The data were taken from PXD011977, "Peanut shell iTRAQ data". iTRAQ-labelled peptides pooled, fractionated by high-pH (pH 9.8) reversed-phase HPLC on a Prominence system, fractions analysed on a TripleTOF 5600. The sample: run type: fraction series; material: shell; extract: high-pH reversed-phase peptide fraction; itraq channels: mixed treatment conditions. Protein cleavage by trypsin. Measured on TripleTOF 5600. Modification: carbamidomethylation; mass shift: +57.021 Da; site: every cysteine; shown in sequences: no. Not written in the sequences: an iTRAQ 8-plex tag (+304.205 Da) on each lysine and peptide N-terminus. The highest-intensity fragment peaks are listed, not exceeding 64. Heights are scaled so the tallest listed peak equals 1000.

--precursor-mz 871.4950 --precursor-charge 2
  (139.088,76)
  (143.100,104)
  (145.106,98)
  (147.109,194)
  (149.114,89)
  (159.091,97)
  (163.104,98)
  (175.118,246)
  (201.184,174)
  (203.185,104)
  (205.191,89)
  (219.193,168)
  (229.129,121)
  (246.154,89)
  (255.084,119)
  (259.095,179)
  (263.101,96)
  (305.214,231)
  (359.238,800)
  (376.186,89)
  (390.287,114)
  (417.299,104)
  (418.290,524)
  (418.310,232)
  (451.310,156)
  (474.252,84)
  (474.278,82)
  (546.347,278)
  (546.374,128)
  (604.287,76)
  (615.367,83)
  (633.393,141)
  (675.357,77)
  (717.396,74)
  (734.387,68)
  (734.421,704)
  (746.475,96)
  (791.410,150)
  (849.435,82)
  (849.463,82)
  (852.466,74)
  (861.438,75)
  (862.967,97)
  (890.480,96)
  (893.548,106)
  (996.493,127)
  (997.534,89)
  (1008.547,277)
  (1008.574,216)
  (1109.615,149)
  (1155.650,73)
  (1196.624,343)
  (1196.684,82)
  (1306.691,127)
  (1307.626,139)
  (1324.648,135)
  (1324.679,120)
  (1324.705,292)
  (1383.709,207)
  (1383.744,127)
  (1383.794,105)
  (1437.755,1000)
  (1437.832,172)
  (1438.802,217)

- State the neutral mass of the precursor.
  1740.975 Da, calculated as (m/z − 1.00728) × 2.

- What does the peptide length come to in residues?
  Number of residues: 12.

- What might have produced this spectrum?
  LQSLFDFIDIAR (confidence 0.99)

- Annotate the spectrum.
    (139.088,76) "unknown"
  (143.100,104) "unknown"
  (145.106,98) "unknown"
  (147.109,194) "unknown"
  (149.114,89) "unknown"
  (159.091,97) "unknown"
  (163.104,98) "unknown"
  (175.118,246) "y1"
  (201.184,174) "unknown"
  (203.185,104) "unknown"
  (205.191,89) "unknown"
  (219.193,168) "unknown"
  (229.129,121) "y2-NH3"
  (246.154,89) "y2"
  (255.084,119) "unknown"
  (259.095,179) "unknown"
  (263.101,96) "internal FD"
  (305.214,231) "intact tag"
  (359.238,800) "y3"
  (376.186,89) "internal LFD"
  (390.287,114) "unknown"
  (417.299,104) "unknown"
  (418.290,524) "b1"
  (418.310,232) "unknown"
  (451.310,156) "unknown"
  (474.252,84) "unknown"
  (474.278,82) "unknown"
  (546.347,278) "b2"
  (546.374,128) "unknown"
  (604.287,76) "unknown"
  (615.367,83) "b3-H2O"
  (633.393,141) "b3"
  (675.357,77) "unknown"
  (717.396,74) "y6-NH3"
  (734.387,68) "unknown"
  (734.421,704) "y6"
  (746.475,96) "b4"
  (791.410,150) "unknown"
  (849.435,82) "y7"
  (849.463,82) "unknown"
  (852.466,74) "unknown"
  (861.438,75) "unknown"
  (862.967,97) "prec-NH3²⁺"
  (890.480,96) "unknown"
  (893.548,106) "b5"
  (996.493,127) "unknown"
  (997.534,89) "unknown"
  (1008.547,277) "unknown"
  (1008.574,216) "b6"
  (1109.615,149) "y9"
  (1155.650,73) "b7"
  (1196.624,343) "y10"
  (1196.684,82) "unknown"
  (1306.691,127) "y11-H2O"
  (1307.626,139) "unknown"
  (1324.648,135) "unknown"
  (1324.679,120) "y11"
  (1324.705,292) "unknown"
  (1383.709,207) "unknown"
  (1383.744,127) "b9"
  (1383.794,105) "unknown"
  (1437.755,1000) "unknown"
  (1437.832,172) "unknown"
  (1438.802,217) "unknown"

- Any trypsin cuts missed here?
  None present.

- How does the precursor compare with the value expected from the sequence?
  We calculate m/z 871.4931, so the error is +2.1 ppm.

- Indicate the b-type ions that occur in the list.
  b1, b2, b3, b4, b5, b6, b7 and b9.

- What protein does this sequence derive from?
  UBX domain-containing protein (Ahy_B05g079185, A0A444Z952), residues 561 to 572 (shared; other genes: 1).